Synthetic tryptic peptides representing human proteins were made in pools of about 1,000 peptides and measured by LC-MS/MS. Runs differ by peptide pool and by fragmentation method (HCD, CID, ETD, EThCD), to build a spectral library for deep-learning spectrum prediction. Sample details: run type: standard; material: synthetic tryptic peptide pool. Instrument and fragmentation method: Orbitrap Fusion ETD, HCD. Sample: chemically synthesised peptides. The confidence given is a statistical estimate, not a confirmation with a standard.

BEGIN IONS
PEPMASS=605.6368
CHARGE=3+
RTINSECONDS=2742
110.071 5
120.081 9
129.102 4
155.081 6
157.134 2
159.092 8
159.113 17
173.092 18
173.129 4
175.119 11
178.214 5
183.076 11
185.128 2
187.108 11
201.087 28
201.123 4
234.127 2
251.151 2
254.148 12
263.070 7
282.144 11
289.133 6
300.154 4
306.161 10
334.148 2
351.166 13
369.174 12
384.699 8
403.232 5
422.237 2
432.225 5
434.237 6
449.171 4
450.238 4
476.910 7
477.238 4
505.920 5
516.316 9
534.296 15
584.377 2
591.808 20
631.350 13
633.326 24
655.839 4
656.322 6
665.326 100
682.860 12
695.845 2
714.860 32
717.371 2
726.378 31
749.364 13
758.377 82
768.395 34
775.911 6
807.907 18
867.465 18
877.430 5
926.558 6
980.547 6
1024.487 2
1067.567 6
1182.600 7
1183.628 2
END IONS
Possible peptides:
#1 EAVSVM(ox)DSLVHDILDR (confidence 99%)
Calculated monoisotopic mass: 1813.8880 Da; Error: +0.3 ppm; Share of listed intensity explained: 83%; Cleavages seen: 13 of 15; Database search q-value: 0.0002; Measured neutral mass: 1813.889 Da; Order not fixed by the main ion series: E1-A2, L14-D15
Assignments: [(110.071, "imm H"), (159.113, "internal VS-CO"), (173.092, "a2"), (173.129, "internal SL-CO"), (175.119, "y1"), (183.076, "b2-H2O"), (187.108, "internal VS"), (201.087, "b2"), (201.123, "internal SL"), (263.070, "internal M(ox)D"), (282.144, "b3-H2O"), (300.154, "b3"), (334.148, "internal SVM(ox)"), (369.174, "b4-H2O"), (384.699, "y6^2"), (403.232, "y3"), (434.237, "y7^2"), (449.171, "internal SVM(ox)D"), (505.920, "y13^3"), (516.316, "y4"), (534.296, "y9^2"), (591.808, "y10^2"), (631.350, "y5"), (633.326, "y11-CH4SO^2"), (656.322, "y11-H2O^2"), (665.326, "y11^2"), (682.860, "y12-CH4SO^2"), (714.860, "y12^2"), (726.378, "y13-CH4SO^2"), (749.364, "y13-H2O^2"), (758.377, "y13^2"), (768.395, "y6"), (775.911, "y14-CH4SO^2"), (807.907, "y14^2"), (867.465, "y7"), (980.547, "y8"), (1067.567, "y9"), (1182.600, "y10")]